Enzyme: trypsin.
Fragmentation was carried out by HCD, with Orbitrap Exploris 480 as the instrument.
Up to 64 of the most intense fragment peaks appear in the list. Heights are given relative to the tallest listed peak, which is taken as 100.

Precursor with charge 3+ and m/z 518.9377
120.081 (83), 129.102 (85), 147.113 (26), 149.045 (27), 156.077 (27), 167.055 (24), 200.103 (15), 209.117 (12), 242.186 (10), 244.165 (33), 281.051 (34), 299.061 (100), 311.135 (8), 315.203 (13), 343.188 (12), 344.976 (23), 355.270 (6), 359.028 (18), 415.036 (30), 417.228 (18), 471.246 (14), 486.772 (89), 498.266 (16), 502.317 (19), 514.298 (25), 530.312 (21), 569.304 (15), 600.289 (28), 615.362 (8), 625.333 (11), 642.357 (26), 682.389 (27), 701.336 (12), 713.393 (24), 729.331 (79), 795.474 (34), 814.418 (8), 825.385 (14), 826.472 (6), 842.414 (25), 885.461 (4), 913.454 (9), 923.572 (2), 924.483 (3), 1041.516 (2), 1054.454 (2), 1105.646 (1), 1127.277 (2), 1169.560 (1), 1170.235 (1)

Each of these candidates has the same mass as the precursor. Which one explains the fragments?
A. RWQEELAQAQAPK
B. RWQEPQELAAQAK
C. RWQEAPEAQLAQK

A, i.e. RWQEELAQAQAPK. b and y ions matched in the spectrum: 14 for A, 5 for B and 4 for C.

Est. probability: 99%
Fragment annotation: 129.10 is y1-H2O, 147.11 is y1, 244.17 is y2, 315.20 is y3, 343.19 is b2, 471.25 is b3, 514.30 is y5, 600.29 is b4, 625.33 is y6-NH3, 642.36 is y6, 701.34 is a5, 713.39 is y7, 729.33 is b5, 814.42 is a6, 825.39 is b6-NH3, 826.47 is y8, 842.41 is b6, 885.46 is a7, 913.45 is b7, 1041.52 is b8